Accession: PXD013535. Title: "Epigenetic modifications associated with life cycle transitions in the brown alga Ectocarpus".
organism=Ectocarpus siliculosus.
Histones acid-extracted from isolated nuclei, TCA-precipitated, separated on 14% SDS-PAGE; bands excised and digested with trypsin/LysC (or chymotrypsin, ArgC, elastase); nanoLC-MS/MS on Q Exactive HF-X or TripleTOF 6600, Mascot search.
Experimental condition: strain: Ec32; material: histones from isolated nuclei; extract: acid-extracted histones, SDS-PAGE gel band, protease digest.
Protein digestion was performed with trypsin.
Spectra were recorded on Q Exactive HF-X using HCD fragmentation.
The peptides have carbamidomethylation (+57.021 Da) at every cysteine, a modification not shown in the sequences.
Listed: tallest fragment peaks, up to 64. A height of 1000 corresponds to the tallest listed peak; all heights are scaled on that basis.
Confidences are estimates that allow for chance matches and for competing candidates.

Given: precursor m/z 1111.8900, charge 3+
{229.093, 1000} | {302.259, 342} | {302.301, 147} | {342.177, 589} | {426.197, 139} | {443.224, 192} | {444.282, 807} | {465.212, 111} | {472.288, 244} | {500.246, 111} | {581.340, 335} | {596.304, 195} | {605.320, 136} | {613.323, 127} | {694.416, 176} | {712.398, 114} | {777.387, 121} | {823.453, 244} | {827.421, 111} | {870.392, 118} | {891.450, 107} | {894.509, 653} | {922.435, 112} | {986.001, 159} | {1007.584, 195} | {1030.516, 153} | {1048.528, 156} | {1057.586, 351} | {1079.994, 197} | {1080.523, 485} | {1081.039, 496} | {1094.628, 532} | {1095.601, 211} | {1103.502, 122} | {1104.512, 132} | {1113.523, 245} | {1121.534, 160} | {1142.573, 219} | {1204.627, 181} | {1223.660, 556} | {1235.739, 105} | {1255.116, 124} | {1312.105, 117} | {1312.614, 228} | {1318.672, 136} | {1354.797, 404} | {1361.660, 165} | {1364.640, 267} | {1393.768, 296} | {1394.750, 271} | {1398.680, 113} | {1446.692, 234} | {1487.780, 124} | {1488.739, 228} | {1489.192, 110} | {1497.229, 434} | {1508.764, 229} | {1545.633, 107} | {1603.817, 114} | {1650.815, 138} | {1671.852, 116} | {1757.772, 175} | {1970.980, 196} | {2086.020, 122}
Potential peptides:
  NNITGLVDYMKNPTTYDGLESIAEIHPSIK [0.99]
PTMs: none
Calculated monoisotopic mass: 3332.6599 Da
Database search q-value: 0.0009
Protein match: Photosystem II extrinsic protein V (psbV, D1J771)
Position in protein: 91-120
Ion assignments: 229.093 [b2], 444.282 [y4], 894.509 [y8], 342.177 [b3], 1223.660 [y11], 1094.628 [y10], 581.340 [y5], 1393.768 [y13], 823.453 [y7], 1312.614 [b24-NH3(2+)+i], 1970.980 [y18], 1007.584 [y9], 596.304 [b6-NH3], 443.224 [b4], 694.416 [y6], 1121.534 [b10], 986.001 [y18(2+)], 426.197 [b4-NH3], 1104.512 [b10-NH3], 613.323 [b6], 1103.502 [b10-H2O], 1312.105 [b24-NH3(2+)], 1671.852 [y15], 712.398 [b7], 827.421 [b8], 500.246 [b5]